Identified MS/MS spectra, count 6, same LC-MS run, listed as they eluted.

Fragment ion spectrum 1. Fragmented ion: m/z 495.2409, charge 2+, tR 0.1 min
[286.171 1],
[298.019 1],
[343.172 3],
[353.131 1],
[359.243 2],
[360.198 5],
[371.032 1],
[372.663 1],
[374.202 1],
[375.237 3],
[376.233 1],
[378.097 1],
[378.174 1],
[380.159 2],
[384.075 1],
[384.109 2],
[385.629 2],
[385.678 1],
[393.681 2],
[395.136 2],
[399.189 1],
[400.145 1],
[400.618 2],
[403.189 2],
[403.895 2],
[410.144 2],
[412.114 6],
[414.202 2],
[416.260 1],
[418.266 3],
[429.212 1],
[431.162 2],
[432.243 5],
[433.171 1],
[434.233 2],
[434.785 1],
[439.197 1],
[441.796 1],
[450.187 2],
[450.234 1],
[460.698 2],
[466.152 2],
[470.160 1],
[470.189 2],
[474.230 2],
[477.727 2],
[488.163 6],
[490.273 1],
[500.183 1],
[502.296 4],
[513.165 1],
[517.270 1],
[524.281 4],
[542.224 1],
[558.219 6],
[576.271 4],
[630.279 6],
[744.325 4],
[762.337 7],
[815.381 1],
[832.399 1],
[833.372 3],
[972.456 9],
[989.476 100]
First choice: ARGETDNAR - good
Theoretical neutral mass: 988.4686 Da; Precursor mass error: -1.4 ppm; Share of listed intensity explained: 54%
Fragment annotation:
[286.171 1] unassigned,
[298.019 1] unassigned,
[343.172 3] y3-NH3,
[353.131 1] unassigned,
[359.243 2] unassigned,
[360.198 5] y3,
[371.032 1] unassigned,
[372.663 1] b7++,
[374.202 1] unassigned,
[375.237 3] unassigned,
[376.233 1] unassigned,
[378.097 1] unassigned,
[378.174 1] unassigned,
[380.159 2] unassigned,
[384.075 1] unassigned,
[384.109 2] unassigned,
[385.629 2] unassigned,
[385.678 1] unassigned,
[393.681 2] unassigned,
[395.136 2] unassigned,
[399.189 1] unassigned,
[400.145 1] unassigned,
[400.618 2] unassigned,
[403.189 2] unassigned,
[403.895 2] unassigned,
[410.144 2] unassigned,
[412.114 6] unassigned,
[414.202 2] b4,
[416.260 1] unassigned,
[418.266 3] unassigned,
[429.212 1] unassigned,
[431.162 2] unassigned,
[432.243 5] unassigned,
[433.171 1] unassigned,
[434.233 2] unassigned,
[434.785 1] unassigned,
[439.197 1] unassigned,
[441.796 1] unassigned,
[450.187 2] unassigned,
[450.234 1] unassigned,
[460.698 2] unassigned,
[466.152 2] unassigned,
[470.160 1] unassigned,
[470.189 2] unassigned,
[474.230 2] unassigned,
[477.727 2] unassigned,
[488.163 6] unassigned,
[490.273 1] unassigned,
[500.183 1] unassigned,
[502.296 4] unassigned,
[513.165 1] unassigned,
[517.270 1] unassigned,
[524.281 4] unassigned,
[542.224 1] unassigned,
[558.219 6] unassigned,
[576.271 4] y5,
[630.279 6] b6,
[744.325 4] b7,
[762.337 7] y7,
[815.381 1] unassigned,
[832.399 1] unassigned,
[833.372 3] unassigned,
[972.456 9] unassigned,
[989.476 100] parent

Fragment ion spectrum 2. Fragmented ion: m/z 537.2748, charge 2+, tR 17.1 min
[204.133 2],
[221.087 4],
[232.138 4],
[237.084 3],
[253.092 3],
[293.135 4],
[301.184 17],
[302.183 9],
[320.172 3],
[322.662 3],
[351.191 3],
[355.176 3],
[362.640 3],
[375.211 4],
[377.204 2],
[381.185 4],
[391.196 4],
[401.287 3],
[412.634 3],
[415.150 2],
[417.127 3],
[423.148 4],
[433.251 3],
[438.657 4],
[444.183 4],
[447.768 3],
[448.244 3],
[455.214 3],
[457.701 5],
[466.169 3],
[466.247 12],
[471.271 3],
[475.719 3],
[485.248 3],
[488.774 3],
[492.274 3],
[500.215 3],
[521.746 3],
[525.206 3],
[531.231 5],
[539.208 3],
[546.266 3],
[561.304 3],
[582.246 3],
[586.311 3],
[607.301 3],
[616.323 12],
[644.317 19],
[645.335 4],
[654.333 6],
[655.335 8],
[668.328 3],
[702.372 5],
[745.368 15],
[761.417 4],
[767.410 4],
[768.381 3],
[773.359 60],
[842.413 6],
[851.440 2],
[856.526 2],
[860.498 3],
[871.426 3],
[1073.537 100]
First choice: C(+57.02)RDVLEPGK - good
Theoretical neutral mass: 1072.5335 Da; Precursor mass error: +1.4 ppm; Share of listed intensity explained: 52%
Fragment annotation:
[204.133 2] y2,
[221.087 4] unassigned,
[232.138 4] unassigned,
[237.084 3] unassigned,
[253.092 3] unassigned,
[293.135 4] unassigned,
[301.184 17] y3,
[302.183 9] unassigned,
[320.172 3] unassigned,
[322.662 3] b5++,
[351.191 3] unassigned,
[355.176 3] unassigned,
[362.640 3] unassigned,
[375.211 4] unassigned,
[377.204 2] unassigned,
[381.185 4] unassigned,
[391.196 4] unassigned,
[401.287 3] unassigned,
[412.634 3] unassigned,
[415.150 2] unassigned,
[417.127 3] unassigned,
[423.148 4] unassigned,
[433.251 3] unassigned,
[438.657 4] unassigned,
[444.183 4] unassigned,
[447.768 3] unassigned,
[448.244 3] y8-H2O++,
[455.214 3] b8-H2O++,
[457.701 5] unassigned,
[466.169 3] unassigned,
[466.247 12] unassigned,
[471.271 3] unassigned,
[475.719 3] unassigned,
[485.248 3] unassigned,
[488.774 3] unassigned,
[492.274 3] unassigned,
[500.215 3] unassigned,
[521.746 3] unassigned,
[525.206 3] unassigned,
[531.231 5] b4,
[539.208 3] unassigned,
[546.266 3] unassigned,
[561.304 3] unassigned,
[582.246 3] unassigned,
[586.311 3] unassigned,
[607.301 3] unassigned,
[616.323 12] a5,
[644.317 19] b5,
[645.335 4] unassigned,
[654.333 6] unassigned,
[655.335 8] unassigned,
[668.328 3] unassigned,
[702.372 5] unassigned,
[745.368 15] unassigned,
[761.417 4] unassigned,
[767.410 4] unassigned,
[768.381 3] unassigned,
[773.359 60] b6,
[842.413 6] unassigned,
[851.440 2] unassigned,
[856.526 2] unassigned,
[860.498 3] unassigned,
[871.426 3] unassigned,
[1073.537 100] parent

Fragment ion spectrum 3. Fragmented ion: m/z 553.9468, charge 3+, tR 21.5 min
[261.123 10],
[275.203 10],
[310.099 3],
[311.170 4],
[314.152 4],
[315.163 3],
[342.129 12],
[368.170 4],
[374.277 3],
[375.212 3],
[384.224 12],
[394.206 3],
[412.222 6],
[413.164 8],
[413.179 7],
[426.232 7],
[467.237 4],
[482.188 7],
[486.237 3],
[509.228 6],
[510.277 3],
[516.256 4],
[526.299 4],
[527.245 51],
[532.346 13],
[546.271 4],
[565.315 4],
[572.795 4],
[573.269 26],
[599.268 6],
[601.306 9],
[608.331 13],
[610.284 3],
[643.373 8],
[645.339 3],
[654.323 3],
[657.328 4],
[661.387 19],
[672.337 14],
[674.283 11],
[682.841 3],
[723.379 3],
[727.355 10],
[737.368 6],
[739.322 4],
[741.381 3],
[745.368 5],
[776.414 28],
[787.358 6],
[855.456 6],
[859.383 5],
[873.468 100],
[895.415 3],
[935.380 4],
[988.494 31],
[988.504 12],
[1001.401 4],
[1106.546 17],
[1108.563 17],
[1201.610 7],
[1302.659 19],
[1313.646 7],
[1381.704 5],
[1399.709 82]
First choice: IM(+15.99)PTGGVDPDEASVKK - firm
Theoretical neutral mass: 1658.8185 Da; Precursor mass error: +0.0 ppm; Share of listed intensity explained: 70%
Fragment annotation:
[261.123 10] b2,
[275.203 10] y2,
[310.099 3] unassigned,
[311.170 4] unassigned,
[314.152 4] unassigned,
[315.163 3] unassigned,
[342.129 12] int. PDE,
[368.170 4] unassigned,
[374.277 3] y3,
[375.212 3] unassigned,
[384.224 12] unassigned,
[394.206 3] unassigned,
[412.222 6] int. PTGGV,
[413.164 8] int. PDEA,
[413.179 7] unassigned,
[426.232 7] unassigned,
[467.237 4] y14+++,
[482.188 7] unassigned,
[486.237 3] y9-NH3++,
[509.228 6] unassigned,
[510.277 3] unassigned,
[516.256 4] b5,
[526.299 4] unassigned,
[527.245 51] int. PTGGVD,
[532.346 13] y5,
[546.271 4] unassigned,
[565.315 4] unassigned,
[572.795 4] y11++,
[573.269 26] b6,
[599.268 6] int. PDEASV,
[601.306 9] y12++,
[608.331 13] unassigned,
[610.284 3] unassigned,
[643.373 8] y6-H2O,
[645.339 3] unassigned,
[654.323 3] b7-H2O,
[657.328 4] unassigned,
[661.387 19] y6,
[672.337 14] b7,
[674.283 11] unassigned,
[682.841 3] unassigned,
[723.379 3] unassigned,
[727.355 10] unassigned,
[737.368 6] unassigned,
[739.322 4] unassigned,
[741.381 3] unassigned,
[745.368 5] unassigned,
[776.414 28] y7,
[787.358 6] b8,
[855.456 6] y8-H2O,
[859.383 5] unassigned,
[873.468 100] y8,
[895.415 3] unassigned,
[935.380 4] unassigned,
[988.494 31] y9,
[988.504 12] unassigned,
[1001.401 4] unassigned,
[1106.546 17] unassigned,
[1108.563 17] unassigned,
[1201.610 7] y12,
[1302.659 19] y13,
[1313.646 7] unassigned,
[1381.704 5] y14-H2O,
[1399.709 82] y14

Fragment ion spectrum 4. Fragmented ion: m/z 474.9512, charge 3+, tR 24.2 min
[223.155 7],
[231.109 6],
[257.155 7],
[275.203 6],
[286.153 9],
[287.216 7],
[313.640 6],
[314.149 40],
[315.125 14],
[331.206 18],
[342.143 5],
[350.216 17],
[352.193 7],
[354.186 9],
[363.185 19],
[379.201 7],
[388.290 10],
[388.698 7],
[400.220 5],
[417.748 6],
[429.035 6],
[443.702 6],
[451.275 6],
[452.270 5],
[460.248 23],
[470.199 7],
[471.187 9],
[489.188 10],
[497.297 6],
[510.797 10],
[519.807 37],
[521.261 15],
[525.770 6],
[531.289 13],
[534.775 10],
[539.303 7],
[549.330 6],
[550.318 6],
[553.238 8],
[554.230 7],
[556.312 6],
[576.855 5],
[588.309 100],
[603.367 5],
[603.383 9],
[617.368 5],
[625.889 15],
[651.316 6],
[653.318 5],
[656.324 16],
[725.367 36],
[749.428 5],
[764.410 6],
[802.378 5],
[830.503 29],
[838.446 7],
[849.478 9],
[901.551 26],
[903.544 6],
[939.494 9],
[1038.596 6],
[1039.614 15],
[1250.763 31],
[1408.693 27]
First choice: ATVLHAGGITNLKK - firm
Theoretical neutral mass: 1421.8354 Da; Precursor mass error: -2.6 ppm; Share of listed intensity explained: 26%
Fragment annotation:
[223.155 7] unassigned,
[231.109 6] unassigned,
[257.155 7] unassigned,
[275.203 6] y2,
[286.153 9] unassigned,
[287.216 7] unassigned,
[313.640 6] unassigned,
[314.149 40] unassigned,
[315.125 14] unassigned,
[331.206 18] unassigned,
[342.143 5] unassigned,
[350.216 17] int. VLH,
[352.193 7] unassigned,
[354.186 9] unassigned,
[363.185 19] unassigned,
[379.201 7] unassigned,
[388.290 10] y3,
[388.698 7] unassigned,
[400.220 5] unassigned,
[417.748 6] unassigned,
[429.035 6] unassigned,
[443.702 6] unassigned,
[451.275 6] y9++,
[452.270 5] unassigned,
[460.248 23] unassigned,
[470.199 7] unassigned,
[471.187 9] unassigned,
[489.188 10] unassigned,
[497.297 6] unassigned,
[510.797 10] y10-H2O++,
[519.807 37] y10++,
[521.261 15] unassigned,
[525.770 6] unassigned,
[531.289 13] unassigned,
[534.775 10] unassigned,
[539.303 7] unassigned,
[549.330 6] unassigned,
[550.318 6] unassigned,
[553.238 8] unassigned,
[554.230 7] unassigned,
[556.312 6] unassigned,
[576.855 5] unassigned,
[588.309 100] unassigned,
[603.367 5] unassigned,
[603.383 9] y5,
[617.368 5] y12-NH3++,
[625.889 15] y12++,
[651.316 6] unassigned,
[653.318 5] unassigned,
[656.324 16] unassigned,
[725.367 36] unassigned,
[749.428 5] unassigned,
[764.410 6] unassigned,
[802.378 5] unassigned,
[830.503 29] y8,
[838.446 7] unassigned,
[849.478 9] unassigned,
[901.551 26] y9,
[903.544 6] unassigned,
[939.494 9] unassigned,
[1038.596 6] y10,
[1039.614 15] unassigned,
[1250.763 31] y12,
[1408.693 27] unassigned

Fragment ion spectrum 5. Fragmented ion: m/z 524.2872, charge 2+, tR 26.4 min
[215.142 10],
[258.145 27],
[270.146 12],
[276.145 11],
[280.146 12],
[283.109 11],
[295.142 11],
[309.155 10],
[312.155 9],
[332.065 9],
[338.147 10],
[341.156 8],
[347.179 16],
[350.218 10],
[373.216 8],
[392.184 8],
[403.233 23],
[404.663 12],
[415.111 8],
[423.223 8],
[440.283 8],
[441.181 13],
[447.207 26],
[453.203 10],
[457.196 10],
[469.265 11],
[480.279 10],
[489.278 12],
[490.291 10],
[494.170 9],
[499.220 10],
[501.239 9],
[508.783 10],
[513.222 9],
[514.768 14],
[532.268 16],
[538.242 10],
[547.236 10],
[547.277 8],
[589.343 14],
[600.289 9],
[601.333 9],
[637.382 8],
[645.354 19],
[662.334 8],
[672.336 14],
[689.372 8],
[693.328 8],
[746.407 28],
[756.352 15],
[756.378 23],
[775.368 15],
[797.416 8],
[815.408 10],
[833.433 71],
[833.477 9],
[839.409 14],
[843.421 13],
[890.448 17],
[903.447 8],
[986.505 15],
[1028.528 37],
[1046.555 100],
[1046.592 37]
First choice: TLSTIEEVR - firm
Theoretical neutral mass: 1046.5608 Da; Precursor mass error: -0.9 ppm; Share of listed intensity explained: 20%
Fragment annotation:
[215.142 10] b2,
[258.145 27] unassigned,
[270.146 12] unassigned,
[276.145 11] unassigned,
[280.146 12] unassigned,
[283.109 11] unassigned,
[295.142 11] unassigned,
[309.155 10] unassigned,
[312.155 9] unassigned,
[332.065 9] unassigned,
[338.147 10] unassigned,
[341.156 8] unassigned,
[347.179 16] unassigned,
[350.218 10] unassigned,
[373.216 8] unassigned,
[392.184 8] unassigned,
[403.233 23] y3,
[404.663 12] unassigned,
[415.111 8] unassigned,
[423.223 8] unassigned,
[440.283 8] unassigned,
[441.181 13] unassigned,
[447.207 26] unassigned,
[453.203 10] unassigned,
[457.196 10] unassigned,
[469.265 11] unassigned,
[480.279 10] unassigned,
[489.278 12] unassigned,
[490.291 10] unassigned,
[494.170 9] unassigned,
[499.220 10] unassigned,
[501.239 9] unassigned,
[508.783 10] unassigned,
[513.222 9] unassigned,
[514.768 14] unassigned,
[532.268 16] y4,
[538.242 10] unassigned,
[547.236 10] unassigned,
[547.277 8] unassigned,
[589.343 14] unassigned,
[600.289 9] unassigned,
[601.333 9] unassigned,
[637.382 8] unassigned,
[645.354 19] b6,
[662.334 8] unassigned,
[672.336 14] unassigned,
[689.372 8] unassigned,
[693.328 8] unassigned,
[746.407 28] y6,
[756.352 15] unassigned,
[756.378 23] b7-H2O,
[775.368 15] unassigned,
[797.416 8] unassigned,
[815.408 10] unassigned,
[833.433 71] y7,
[833.477 9] unassigned,
[839.409 14] unassigned,
[843.421 13] unassigned,
[890.448 17] unassigned,
[903.447 8] unassigned,
[986.505 15] unassigned,
[1028.528 37] unassigned,
[1046.555 100] unassigned,
[1046.592 37] unassigned

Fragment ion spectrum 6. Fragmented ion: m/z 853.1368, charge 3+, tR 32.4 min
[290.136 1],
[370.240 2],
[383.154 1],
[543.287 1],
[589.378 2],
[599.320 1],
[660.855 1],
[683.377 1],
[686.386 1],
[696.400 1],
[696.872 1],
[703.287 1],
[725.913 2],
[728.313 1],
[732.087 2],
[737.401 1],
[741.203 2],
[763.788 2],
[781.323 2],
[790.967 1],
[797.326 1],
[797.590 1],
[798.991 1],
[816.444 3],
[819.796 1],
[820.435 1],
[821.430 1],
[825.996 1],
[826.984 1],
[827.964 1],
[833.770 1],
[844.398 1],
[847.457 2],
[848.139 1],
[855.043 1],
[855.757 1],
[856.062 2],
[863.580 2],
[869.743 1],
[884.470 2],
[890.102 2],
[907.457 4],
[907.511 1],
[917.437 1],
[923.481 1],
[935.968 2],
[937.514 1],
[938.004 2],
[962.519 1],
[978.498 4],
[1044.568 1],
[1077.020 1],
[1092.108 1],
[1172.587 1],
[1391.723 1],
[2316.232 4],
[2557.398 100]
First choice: IKGASINGVKPTAQTIASGQYPLSR - good
Theoretical neutral mass: 2556.4024 Da; Precursor mass error: -5.4 ppm; Share of listed intensity explained: 12%
Fragment annotation:
[290.136 1] unassigned,
[370.240 2] b4,
[383.154 1] unassigned,
[543.287 1] unassigned,
[589.378 2] unassigned,
[599.320 1] unassigned,
[660.855 1] y12++,
[683.377 1] unassigned,
[686.386 1] unassigned,
[696.400 1] unassigned,
[696.872 1] unassigned,
[703.287 1] unassigned,
[725.913 2] unassigned,
[728.313 1] unassigned,
[732.087 2] unassigned,
[737.401 1] unassigned,
[741.203 2] unassigned,
[763.788 2] unassigned,
[781.323 2] unassigned,
[790.967 1] unassigned,
[797.326 1] unassigned,
[797.590 1] unassigned,
[798.991 1] unassigned,
[816.444 3] unassigned,
[819.796 1] unassigned,
[820.435 1] y7,
[821.430 1] unassigned,
[825.996 1] b17++,
[826.984 1] unassigned,
[827.964 1] unassigned,
[833.770 1] unassigned,
[844.398 1] unassigned,
[847.457 2] parent-NH3+++,
[848.139 1] unassigned,
[855.043 1] unassigned,
[855.757 1] unassigned,
[856.062 2] unassigned,
[863.580 2] unassigned,
[869.743 1] unassigned,
[884.470 2] unassigned,
[890.102 2] unassigned,
[907.457 4] y8,
[907.511 1] unassigned,
[917.437 1] unassigned,
[923.481 1] unassigned,
[935.968 2] unassigned,
[937.514 1] y18++,
[938.004 2] unassigned,
[962.519 1] unassigned,
[978.498 4] y9,
[1044.568 1] unassigned,
[1077.020 1] unassigned,
[1092.108 1] b22++,
[1172.587 1] unassigned,
[1391.723 1] y13,
[2316.232 4] y23,
[2557.398 100] unassigned

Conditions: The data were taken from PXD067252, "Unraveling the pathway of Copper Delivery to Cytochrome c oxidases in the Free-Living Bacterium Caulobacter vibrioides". Species: Caulobacter vibrioides NA1000. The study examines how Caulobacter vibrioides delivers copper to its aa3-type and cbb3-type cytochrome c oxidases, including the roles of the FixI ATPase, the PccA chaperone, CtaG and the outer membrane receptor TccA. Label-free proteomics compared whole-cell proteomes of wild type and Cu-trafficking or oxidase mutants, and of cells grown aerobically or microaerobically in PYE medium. Experimental condition: strain: NA1000; material: whole cells. The sample was digested using trypsin. MS used: timsTOF Pro.